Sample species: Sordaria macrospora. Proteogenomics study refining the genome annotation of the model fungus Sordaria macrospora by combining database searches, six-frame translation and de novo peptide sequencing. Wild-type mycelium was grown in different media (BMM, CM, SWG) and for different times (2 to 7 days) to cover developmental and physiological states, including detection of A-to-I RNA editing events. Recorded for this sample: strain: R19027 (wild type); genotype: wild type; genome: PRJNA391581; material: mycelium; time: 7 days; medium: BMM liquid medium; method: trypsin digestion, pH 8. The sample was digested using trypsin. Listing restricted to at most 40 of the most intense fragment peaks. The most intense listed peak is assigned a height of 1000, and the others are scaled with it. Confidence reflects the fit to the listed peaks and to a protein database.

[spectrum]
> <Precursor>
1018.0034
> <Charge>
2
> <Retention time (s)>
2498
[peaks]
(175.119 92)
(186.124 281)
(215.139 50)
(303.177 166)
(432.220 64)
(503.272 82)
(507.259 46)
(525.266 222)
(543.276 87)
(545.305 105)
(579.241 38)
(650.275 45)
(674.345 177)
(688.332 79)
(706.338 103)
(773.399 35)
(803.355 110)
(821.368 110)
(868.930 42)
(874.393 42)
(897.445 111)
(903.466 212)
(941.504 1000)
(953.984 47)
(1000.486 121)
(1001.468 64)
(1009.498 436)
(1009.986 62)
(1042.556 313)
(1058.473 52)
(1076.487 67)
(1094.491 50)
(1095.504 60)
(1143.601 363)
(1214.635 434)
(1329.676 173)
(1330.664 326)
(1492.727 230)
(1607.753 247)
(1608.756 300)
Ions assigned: y1 (175.12); y2 (303.18); y3 (432.22); y4 (545.31); y5 (674.35); y8 (941.50); y9 (1042.56); y10 (1143.60); y11 (1214.64); y13 (1492.73); y14 (1607.75); b5 (543.28); b6 (706.34); b7 (821.37); b10 (1094.49); b5-H2O (525.27); b6-H2O (688.33); b7-H2O (803.36); b8-H2O (874.39); b10-H2O (1076.49); a2 (215.14); internal GK (186.12); b10 13C (1095.50); y14 13C (1608.76)
Top candidate: ELGKDYDATTPAVEIEQR
Estimated confidence: confident
Competing matches: none found
Monoisotopic mass: 2033.9906 Da | Precursor error: +0.8 ppm | Backbone bonds with an ion: 12 of 17 | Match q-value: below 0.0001 | Neutral mass: 2033.992 Da | Order not fixed by the main ion series: E1-K4, P11-V13